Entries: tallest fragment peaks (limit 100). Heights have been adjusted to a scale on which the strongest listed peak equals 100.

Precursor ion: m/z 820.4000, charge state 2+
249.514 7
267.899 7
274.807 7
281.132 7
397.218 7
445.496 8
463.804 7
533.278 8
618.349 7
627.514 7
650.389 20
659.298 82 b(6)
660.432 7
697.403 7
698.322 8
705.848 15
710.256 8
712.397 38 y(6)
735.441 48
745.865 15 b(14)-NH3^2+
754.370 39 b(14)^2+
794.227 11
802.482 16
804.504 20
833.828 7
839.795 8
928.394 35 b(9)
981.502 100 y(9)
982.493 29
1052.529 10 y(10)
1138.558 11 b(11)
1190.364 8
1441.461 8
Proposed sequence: KSQDEAPGDPIQQLN
Chance of being right: 90%
Chemical formula: C68H110N20O27
Matched intensity: 53%
Protein: Fermitin family homolog 3 (FERMT3, Q86UX7)
Location: 389-403
Order taken from the database: K1-E5, P7-D9, P10-I11, Q12-L14

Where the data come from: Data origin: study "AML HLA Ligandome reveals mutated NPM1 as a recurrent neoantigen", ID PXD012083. The sample under study is from Homo sapiens. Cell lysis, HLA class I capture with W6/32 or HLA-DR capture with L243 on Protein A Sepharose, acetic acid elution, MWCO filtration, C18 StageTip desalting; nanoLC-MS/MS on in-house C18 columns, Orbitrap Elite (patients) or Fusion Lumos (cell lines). The sample: material: peripheral blood mononuclear cells; clinical group: acute myeloid leukemia; extract: HLA-bound peptides (immunoprecipitation). A protease was not used on the sample before the peptides were measured. Fragmentation method: CID.